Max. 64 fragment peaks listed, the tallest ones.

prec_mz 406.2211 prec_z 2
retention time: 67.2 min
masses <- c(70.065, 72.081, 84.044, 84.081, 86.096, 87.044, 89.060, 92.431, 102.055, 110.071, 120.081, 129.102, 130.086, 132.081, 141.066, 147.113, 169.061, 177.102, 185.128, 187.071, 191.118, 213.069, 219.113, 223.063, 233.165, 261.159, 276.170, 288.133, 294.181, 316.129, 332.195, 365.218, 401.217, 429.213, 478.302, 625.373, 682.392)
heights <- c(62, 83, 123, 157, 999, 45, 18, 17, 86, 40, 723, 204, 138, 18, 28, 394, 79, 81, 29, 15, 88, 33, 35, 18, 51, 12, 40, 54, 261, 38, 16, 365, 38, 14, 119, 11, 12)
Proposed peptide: EGFLAFK
How sure: 0.99
Mods: none | Elemental formula: C40H58N8O10 | Share of listed intensity explained: 88% | Bond coverage: 6 of 6 | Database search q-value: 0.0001
Matched peaks:
| m/z | ion |
|---|---|
| 147.113 | y(1)+ |
| 294.181 | y(2)+ |
| 365.218 | y(3)+ |
| 478.302 | y(4)+ |
| 625.373 | y(5)+ |
| 682.392 | y(6)+ |
| 187.071 | b(2)+ |
| 129.102 | y(1)-H2O+ |
| 130.086 | y(1)-NH3+ |
| 276.170 | y(2)-H2O+ |
| 169.061 | b(2)-H2O+ |
| 316.129 | b(3)-H2O+ |
| 429.213 | b(4)-H2O+ |
| 102.055 | a(1)+ |
| 185.128 | internal LA |
| 191.118 | internal AF-CO |
| 219.113 | internal AF |
| 233.165 | internal FL-CO |
| 261.159 | internal FL |
| 332.195 | internal FLA |
| 84.044 | Imm-E-H2O |
| 84.081 | Imm-K-NH3 |
| 86.096 | Imm-L/I |
| 120.081 | Imm-F |

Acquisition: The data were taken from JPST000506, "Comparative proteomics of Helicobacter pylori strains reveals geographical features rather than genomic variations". Sample conditions: organism: Helicobacter pylori. Cleaved with trypsin.